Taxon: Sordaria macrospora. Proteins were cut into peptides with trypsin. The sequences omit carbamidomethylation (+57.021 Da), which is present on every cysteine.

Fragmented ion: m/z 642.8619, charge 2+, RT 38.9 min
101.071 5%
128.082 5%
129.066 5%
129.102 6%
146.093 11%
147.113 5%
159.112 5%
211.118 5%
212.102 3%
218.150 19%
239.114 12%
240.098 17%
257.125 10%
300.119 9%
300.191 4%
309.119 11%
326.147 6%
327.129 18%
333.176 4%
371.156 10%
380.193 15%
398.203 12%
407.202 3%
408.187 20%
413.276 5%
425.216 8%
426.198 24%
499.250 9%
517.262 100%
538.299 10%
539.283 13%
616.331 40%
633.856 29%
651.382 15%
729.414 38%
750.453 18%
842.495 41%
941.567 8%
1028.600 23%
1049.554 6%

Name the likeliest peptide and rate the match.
{"QQSVIIVPSDAK": "secure"}

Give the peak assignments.
y5	517.262
y8	842.495
y6	616.331
y7	729.414
precursor-H2O 2+	633.856
b4-NH3	426.198
y10	1028.600
y2	218.150
b3-NH3	327.129
b7-H2O	750.453
b2-NH3	240.098
b6-H2O	651.382
b5-NH3	539.283
b2-H2O	239.114
b2	257.125
b5-H2O	538.299
internal PSDA	371.156
internal PSD	300.119
y5-H2O	499.250
b4-H2O	425.216
y9	941.567
b3-H2O	326.147
b10-H2O	1049.554
y1-H2O	129.102
internal SVII	413.276
y1	147.113
a1	101.071
y3	333.176
internal SVI	300.191

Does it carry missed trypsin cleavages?
Missed cleavages: none.

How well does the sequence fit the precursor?
The mass error is +0.6 ppm, as the calculated m/z is 642.8615.

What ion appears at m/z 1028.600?
That peak, m/z 1028.600, is y10: the last 10 residues (SVIIVPSDAK), charge 1+.